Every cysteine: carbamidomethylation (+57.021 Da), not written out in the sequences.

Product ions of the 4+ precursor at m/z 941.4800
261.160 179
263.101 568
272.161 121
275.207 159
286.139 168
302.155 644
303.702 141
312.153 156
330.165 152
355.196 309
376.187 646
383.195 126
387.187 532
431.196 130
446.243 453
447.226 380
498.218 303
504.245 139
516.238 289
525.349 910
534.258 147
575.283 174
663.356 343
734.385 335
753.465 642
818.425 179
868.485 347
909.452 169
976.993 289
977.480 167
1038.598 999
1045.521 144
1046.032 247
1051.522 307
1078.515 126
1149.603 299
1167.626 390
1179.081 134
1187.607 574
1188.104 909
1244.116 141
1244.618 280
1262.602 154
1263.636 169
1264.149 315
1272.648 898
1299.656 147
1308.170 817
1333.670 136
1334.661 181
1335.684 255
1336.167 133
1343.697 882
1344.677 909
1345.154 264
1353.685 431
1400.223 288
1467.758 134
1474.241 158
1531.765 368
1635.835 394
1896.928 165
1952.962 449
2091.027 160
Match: AMVETGIDFLAAGIGNIHGPYPANWEGLDLDHLKK, probability 0.99
PTMs: none
Molecular formula: C171H260N44O50S
Theoretical neutral mass: 3761.8876 Da
Share of listed intensity explained: 67%
Bond coverage: 17 of 34
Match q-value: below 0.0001
Protein's organism: Streptococcus mutans
Ion assignments:
  261.160 int(FL)
  263.101 int(DF)
  272.161 int(TGI)
  275.207 y2
  286.139 int(GID)
  302.155 b3
  312.153 int(VET-H2O)
  330.165 int(VET)
  376.187 int(IDF)
  387.187 int(VETG)
  431.196 b4
  447.226 int(DFLA)
  525.349 y4
  734.385 y12++
  753.465 y6
  818.425 y14++
  868.485 y7
  976.993 y17++
  1038.598 y9
  1045.521 y18++
  1167.626 y10
  1179.081 y21-NH3++
  1187.607 y21++
  1188.104 y21++ isotope
  1263.636 y23-H2O++
  1264.149 y23-NH3++
  1272.648 y23++
  1299.656 y24-NH3++
  1308.170 y24++
  1334.661 y25-H2O++
  1335.684 y11-H2O
  1343.697 y25++
  1400.223 y26++
  1467.758 y12
  1635.835 y14
  1952.962 y17

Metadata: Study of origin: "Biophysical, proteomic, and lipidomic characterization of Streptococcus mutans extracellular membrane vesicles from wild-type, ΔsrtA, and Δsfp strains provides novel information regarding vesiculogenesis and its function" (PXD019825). Sample origin: Streptococcus mutans serotype C. Digestion protease: trypsin. Analysis was carried out on Q Exactive HF.